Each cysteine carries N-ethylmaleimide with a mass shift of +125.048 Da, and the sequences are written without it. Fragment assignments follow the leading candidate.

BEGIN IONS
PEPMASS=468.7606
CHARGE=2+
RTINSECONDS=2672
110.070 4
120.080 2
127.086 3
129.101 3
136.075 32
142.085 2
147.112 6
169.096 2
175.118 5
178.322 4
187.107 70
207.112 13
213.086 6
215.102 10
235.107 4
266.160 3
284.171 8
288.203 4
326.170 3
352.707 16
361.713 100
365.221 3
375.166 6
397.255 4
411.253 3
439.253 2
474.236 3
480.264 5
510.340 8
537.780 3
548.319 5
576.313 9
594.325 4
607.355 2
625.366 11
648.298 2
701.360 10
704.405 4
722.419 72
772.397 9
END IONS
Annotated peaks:
110.070,imm(H)
129.101,y(1)-H2O
147.112,y(1)
187.107,a(2)
213.086,internal-PD
215.102,b(2)
266.160,y(2)-H2O
284.171,y(2)
326.170,internal-PDI
352.707,y(6)-H2O^2+
361.713,y(6)^2+
397.255,y(3)
439.253,internal-PDIL
510.340,y(4)
576.313,internal-PDILH
607.355,y(5)-H2O
625.366,y(5)
704.405,y(6)-H2O
722.419,y(6)
772.397,b(7)-H2O
Likeliest peptide: DVPDILHK
Certainty: secure, 99%
Not ruled out: n/a
PTMs: none
Formula: C42H69N11O13
Intensity explained: 75%
Backbone bonds with an ion: 6 of 7
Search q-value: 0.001
Neutral mass: 935.507 Da
Residues the ladder does not order: D1-V2

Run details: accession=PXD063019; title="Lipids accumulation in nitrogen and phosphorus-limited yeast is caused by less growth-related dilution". The study covers Yarrowia lipolytica and Rhodotorula toruloides. Proteolysis was carried out with trypsin. The spectra were recorded with HCD fragmentation.